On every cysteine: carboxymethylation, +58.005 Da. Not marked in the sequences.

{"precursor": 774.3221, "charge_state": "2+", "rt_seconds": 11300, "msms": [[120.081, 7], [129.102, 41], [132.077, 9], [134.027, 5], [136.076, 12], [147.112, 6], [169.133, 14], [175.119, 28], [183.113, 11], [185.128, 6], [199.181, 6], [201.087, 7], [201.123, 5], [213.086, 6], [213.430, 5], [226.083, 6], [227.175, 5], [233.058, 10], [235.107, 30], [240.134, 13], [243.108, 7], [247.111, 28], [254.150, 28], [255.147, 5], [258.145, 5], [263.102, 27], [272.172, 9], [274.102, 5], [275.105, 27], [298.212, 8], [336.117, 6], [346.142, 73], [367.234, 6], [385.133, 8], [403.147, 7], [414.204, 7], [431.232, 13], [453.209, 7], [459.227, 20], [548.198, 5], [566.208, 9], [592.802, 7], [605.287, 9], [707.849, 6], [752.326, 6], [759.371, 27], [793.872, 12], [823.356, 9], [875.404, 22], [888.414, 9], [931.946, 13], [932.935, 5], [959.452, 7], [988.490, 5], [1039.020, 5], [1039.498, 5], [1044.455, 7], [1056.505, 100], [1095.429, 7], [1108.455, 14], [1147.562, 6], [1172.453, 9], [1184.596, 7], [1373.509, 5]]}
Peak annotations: y1 175.12, y5 605.29, y6 752.33, y7 823.36, y10 1172.45, b2 263.10, b12 1373.51, y10-CH4SO 1108.46, b10-CH4SO 1095.43, a2 235.11, imm F 120.08
Match: DFLSDM[+15.9949]AM[+15.9949]SEVDR (0.99)
Modifications: oxidation on M6 and oxidation on M8 | Error: +1.1 ppm | Intensity explained: 18% | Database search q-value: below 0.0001 | Precursor neutral mass: 1546.630 Da
Another precursor seems to contribute: LCALLYGDTEKPAEGGGSQTPR/3 at m/z 774.37, with y2 272.17, b2 275.11, b3 346.14, b4 459.23, y8 759.37, y9 888.41, y10 959.45, y11 1056.51, y12 1184.60

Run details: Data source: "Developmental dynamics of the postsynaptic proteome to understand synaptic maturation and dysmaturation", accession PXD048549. Species in the dataset: Callithrix jacchus and Mus musculus. Sample conditions: health: normal; time: adult; extract: postsynaptic density fraction. The proteins underwent trypsin digestion. How were the spectra acquired? On Q Exactive HF-X, using HCD.